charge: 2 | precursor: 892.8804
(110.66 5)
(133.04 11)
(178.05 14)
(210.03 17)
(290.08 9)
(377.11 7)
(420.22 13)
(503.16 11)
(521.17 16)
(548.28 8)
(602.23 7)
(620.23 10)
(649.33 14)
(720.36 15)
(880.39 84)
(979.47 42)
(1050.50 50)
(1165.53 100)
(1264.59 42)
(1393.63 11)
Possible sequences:
1) SGSC[+57.0215]EVDAVC[+57.0215]ATQSGTR	0.99
Modified residues: carbamidomethylation on C4 and carbamidomethylation on C10 | Precursor error: -0.1 ppm | Matched intensity: 93% | Observed mass: 1783.746 Da
Fragment matches: 133.04 Imm-C(cam), 290.08 int(C[+57.0215]E), 377.11 int(SC[+57.0215]E), 420.22 y4, 503.16 b5-H2O, 521.17 b5, 548.28 y5, 602.23 b6-H2O, 620.23 b6, 649.33 y6, 720.36 y7, 880.39 y8, 979.47 y9, 1050.50 y10, 1165.53 y11, 1264.59 y12, 1393.63 y13

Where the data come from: Proteins were subjected to digestion with trypsin. Spectra were recorded on Q Exactive using HCD fragmentation.